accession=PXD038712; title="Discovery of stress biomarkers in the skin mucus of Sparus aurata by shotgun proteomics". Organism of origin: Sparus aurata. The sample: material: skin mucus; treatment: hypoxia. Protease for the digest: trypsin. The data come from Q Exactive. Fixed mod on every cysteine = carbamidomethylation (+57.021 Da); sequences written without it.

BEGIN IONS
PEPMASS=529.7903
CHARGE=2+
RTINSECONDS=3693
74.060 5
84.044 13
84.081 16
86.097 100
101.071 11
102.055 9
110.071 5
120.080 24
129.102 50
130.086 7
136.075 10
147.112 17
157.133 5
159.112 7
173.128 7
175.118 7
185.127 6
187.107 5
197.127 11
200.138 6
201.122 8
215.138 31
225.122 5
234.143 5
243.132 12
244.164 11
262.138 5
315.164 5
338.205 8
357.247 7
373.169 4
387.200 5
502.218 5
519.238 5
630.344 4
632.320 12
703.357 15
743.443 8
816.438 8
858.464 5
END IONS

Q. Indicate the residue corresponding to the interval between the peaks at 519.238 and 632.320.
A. The distance between the peaks is 113.082, which fits the residue mass of leucine or isoleucine (L/I), 113.084.

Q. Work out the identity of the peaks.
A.
| m/z | ion |
|---|---|
| 147.112 | y1 |
| 262.138 | y2 |
| 519.238 | y4 |
| 632.320 | y5 |
| 703.357 | y6 |
| 816.438 | y7 |
| 243.132 | b2 |
| 129.102 | y1-H2O |
| 130.086 | y1-NH3 |
| 373.169 | y3-H2O |
| 225.122 | b2-H2O |
| 338.205 | b3-H2O |
| 102.055 | a1 |
| 215.138 | a2 |
| 157.133 | internal LA-CO |
| 185.127 | internal LA |
| 84.044 | imm(E-H2O) |
| 84.081 | imm(K-NH3) |
| 86.097 | imm(L/I) |
| 101.071 | imm(Q) |

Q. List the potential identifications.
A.
  ELLALQEDK | confident, 99%

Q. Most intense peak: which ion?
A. m/z 86.097 is imm(L/I): the immonium ion of leucine or isoleucine.

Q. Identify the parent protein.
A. Sarcolemmal membrane-associated protein (SLMAP, A0A671XU84), residues 239 to 247.